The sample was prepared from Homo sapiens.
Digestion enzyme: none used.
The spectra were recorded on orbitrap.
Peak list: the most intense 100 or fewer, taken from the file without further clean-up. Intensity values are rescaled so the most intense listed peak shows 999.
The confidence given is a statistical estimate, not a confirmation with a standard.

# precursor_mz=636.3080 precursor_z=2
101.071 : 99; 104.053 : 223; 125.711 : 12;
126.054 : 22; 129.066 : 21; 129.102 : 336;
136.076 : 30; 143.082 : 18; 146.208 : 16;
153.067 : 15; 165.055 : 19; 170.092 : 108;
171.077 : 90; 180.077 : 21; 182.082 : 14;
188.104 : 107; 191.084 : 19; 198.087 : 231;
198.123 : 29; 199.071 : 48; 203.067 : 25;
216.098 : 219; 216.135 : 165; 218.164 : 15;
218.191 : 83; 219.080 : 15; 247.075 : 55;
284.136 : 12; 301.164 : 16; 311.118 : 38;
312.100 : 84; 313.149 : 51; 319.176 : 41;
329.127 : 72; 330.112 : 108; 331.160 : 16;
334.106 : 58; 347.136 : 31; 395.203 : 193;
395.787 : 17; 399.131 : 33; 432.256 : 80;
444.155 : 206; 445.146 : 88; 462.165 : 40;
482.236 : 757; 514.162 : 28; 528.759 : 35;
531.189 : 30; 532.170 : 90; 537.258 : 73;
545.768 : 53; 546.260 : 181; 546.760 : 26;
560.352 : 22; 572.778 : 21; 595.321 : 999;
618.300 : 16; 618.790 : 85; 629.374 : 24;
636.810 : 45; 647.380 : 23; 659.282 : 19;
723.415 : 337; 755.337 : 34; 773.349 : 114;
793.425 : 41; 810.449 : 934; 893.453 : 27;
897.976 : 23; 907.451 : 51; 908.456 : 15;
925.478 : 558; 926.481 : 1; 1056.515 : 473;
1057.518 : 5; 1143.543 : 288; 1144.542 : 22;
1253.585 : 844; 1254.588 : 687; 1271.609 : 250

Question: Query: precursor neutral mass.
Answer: The value is 1270.601 Da, the product of (m/z − 1.00728) and 2.

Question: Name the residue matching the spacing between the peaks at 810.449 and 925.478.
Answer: The gap is 115.029, which matches aspartate (D), residue mass 115.027.

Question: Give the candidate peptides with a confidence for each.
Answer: QSMDSKLSGRY (very high)

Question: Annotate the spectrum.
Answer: y1 at 182.082 | y3 at 395.203 | y4 at 482.236 | y5 at 595.321 | y6 at 723.415 | y7 at 810.449 | y8 at 925.478 | y9 at 1056.515 | y9++ at 528.759 | y10 at 1143.543 | b2 at 216.098 | b3 at 347.136 | b4 at 462.165 | b10++ at 545.768 | y7-NH3 at 793.425 | b2-H2O at 198.087 | b2-NH3 at 199.071 | b3-H2O at 329.127 | b3-NH3 at 330.112 | b4-H2O at 444.155 | b4-NH3 at 445.146 | b5-H2O at 531.189 | b5-NH3 at 532.170 | b6-H2O at 659.282 | b7-NH3 at 773.349 | b10-NH3++ at 537.258 | a1 at 101.071 | a2 at 188.104 | parent at 1271.609 | internal SM-CO at 191.084 | internal SK-H2O at 198.123 | internal DS at 203.067 | internal SK at 216.135 | internal SM at 219.080 | internal MD at 247.075 | internal SGR at 301.164 | internal DSK-H2O at 313.149 | internal DSK at 331.160 | internal SMD at 334.106 | imm(M) at 104.053 | imm(Y) at 136.076 | y8 isotope at 926.481 | y9 isotope at 1057.518 | y10 isotope at 1144.542

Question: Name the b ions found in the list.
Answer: b2, b3, b4 and b10.

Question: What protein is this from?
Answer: Small acidic protein (SMAP, O00193), residues 86 to 96.

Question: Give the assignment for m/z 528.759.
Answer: m/z 528.759 = y9++; the last 9 residues (MDSKLSGRY), charge 2+.